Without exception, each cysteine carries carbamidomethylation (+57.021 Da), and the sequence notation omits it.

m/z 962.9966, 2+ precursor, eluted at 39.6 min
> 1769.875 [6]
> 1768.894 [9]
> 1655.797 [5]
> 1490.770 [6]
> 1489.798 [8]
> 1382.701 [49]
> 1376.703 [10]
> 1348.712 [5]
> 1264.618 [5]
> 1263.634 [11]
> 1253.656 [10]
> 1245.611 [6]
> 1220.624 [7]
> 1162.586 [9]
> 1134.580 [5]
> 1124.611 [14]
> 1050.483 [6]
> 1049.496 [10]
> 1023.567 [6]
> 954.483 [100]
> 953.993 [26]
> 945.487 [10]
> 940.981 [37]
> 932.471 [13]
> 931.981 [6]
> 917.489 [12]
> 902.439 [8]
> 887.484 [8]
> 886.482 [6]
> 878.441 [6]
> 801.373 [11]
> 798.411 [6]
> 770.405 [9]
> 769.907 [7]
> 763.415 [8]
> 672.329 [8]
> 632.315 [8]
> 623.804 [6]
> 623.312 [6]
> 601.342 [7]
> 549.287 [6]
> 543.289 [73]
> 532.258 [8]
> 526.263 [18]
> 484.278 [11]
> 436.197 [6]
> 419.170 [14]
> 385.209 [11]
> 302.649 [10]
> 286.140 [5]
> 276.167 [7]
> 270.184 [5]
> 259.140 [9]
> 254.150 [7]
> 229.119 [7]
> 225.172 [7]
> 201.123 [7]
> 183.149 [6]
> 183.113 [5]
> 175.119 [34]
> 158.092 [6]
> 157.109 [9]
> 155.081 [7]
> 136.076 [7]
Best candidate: RLGTDEETFITILCTR
Probability correct: 0.99
Calculated mass: 1923.9724 Da
Precursor mass error: +3.2 ppm
Bond coverage: 13 of 15
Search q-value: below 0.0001
Residues the ladder does not order: G3-D5
What each peak is: 954.483 is precursor-NH3++, 543.289 is b5, 1382.701 is y11, 175.119 is y1, 953.993 is precursor-H2O++, 526.263 is b5-NH3, 1124.611 is y9, 419.170 is y3-NH3, 801.373 is b7, 1263.634 is b11, 1253.656 is y10, 1049.496 is b9, 1376.703 is b12, 259.140 is y2-NH3, 1162.586 is b10, 1768.894 is y15, 157.109 is y1-H2O, 672.329 is b6, 763.415 is y6, 632.315 is b11++, 1489.798 is b13, 532.258 is y4-NH3, 276.167 is y2, 623.312 is b11-H2O++, 1245.611 is b11-H2O, 158.092 is y1-NH3, 1023.567 is y8, 549.287 is y4, 436.197 is y3, 623.804 is b11-NH3++, 1348.712 is a12, 1655.797 is y14, 1134.580 is a10

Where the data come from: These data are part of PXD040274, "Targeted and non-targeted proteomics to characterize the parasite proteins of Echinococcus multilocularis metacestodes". Organism(s): Echinococcus multilocularis. Sample conditions: material: metacestode vesicle tissue; method: nanoLC C18, Q Exactive, data-dependent label-free. Digestion enzyme: trypsin. Tandem mass spectra were obtained by HCD.